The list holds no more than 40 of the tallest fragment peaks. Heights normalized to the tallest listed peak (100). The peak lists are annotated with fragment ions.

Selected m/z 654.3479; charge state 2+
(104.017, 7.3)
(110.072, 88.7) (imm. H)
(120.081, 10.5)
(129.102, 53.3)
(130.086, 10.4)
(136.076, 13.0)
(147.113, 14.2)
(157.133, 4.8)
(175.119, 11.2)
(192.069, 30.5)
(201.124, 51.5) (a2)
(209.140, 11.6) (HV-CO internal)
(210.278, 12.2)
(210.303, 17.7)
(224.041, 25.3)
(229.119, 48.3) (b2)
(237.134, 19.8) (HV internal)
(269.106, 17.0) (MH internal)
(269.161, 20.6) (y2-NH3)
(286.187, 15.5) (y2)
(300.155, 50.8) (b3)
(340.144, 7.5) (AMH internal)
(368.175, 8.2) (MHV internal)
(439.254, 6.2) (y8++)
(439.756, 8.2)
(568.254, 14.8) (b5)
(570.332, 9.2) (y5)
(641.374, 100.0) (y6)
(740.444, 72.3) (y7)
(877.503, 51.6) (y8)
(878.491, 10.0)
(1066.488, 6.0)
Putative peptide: DIAMHVAAVNPR[Methyl] [medium]
Neutral mass: 1306.681 Da

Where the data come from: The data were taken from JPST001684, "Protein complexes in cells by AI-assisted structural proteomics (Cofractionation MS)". Species: Bacillus subtilis subsp. subtilis str. 168. Sample details: strain: 168. Peptides were produced with trypsin as the protease. Tandem mass spectra were obtained on Q Exactive.